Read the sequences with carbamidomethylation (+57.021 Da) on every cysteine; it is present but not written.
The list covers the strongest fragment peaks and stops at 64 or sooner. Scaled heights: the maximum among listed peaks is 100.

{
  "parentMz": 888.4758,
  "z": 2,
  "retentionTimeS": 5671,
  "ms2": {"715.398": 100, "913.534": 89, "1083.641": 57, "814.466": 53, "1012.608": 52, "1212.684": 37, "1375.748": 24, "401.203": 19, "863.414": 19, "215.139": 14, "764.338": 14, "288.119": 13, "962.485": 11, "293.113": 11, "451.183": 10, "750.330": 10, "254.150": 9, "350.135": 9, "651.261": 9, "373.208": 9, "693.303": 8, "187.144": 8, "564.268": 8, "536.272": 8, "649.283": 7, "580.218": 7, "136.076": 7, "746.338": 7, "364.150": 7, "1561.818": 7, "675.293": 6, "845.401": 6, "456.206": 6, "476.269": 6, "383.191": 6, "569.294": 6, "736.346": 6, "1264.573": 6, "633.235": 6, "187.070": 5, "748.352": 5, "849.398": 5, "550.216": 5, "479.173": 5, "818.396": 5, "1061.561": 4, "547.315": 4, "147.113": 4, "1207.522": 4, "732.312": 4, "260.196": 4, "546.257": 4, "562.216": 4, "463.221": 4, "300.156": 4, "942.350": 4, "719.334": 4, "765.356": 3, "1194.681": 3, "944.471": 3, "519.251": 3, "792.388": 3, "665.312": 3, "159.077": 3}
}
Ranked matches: {"LTGEYEAVVVPAASEIK": "99%"}
PTMs: none; Molecular formula: C80H130N18O27; Theoretical neutral mass: 1774.9353 Da; Intensity explained: 88%; Observed mass: 1774.937 Da; Order taken from the database: L1-T2, G3-E4, P11-A12, S14-E15
Fragment annotation:
147.113  y1
260.196  y2
476.269  y4
547.315  y5
715.398  y7
814.466  y8
913.534  y9
1012.608  y10
1083.641  y11
1212.684  y12
1375.748  y13
1561.818  y15
215.139  b2
401.203  b4
564.268  b5
693.303  b6
764.338  b7
863.414  b8
962.485  b9
1061.561  b10
1194.681  y12-H2O
254.150  b3-H2O
383.191  b4-H2O
546.257  b5-H2O
675.293  b6-H2O
746.338  b7-H2O
845.401  b8-H2O
944.471  b9-H2O
187.144  a2
373.208  a4
536.272  a5
665.312  a6
736.346  a7
159.077  TG internal
187.070  GE internal
288.119  TGE internal
293.113  EY internal
300.156  EAV internal
350.135  GEY internal
364.150  YEA internal
451.183  TGEY internal
456.206  PAASE internal
463.221  YEAV internal
569.294  PAASEI internal
136.076  imm(Y)

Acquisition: Protease used: trypsin. Spectra from Orbitrap Exploris 480, fragmentation method HCD.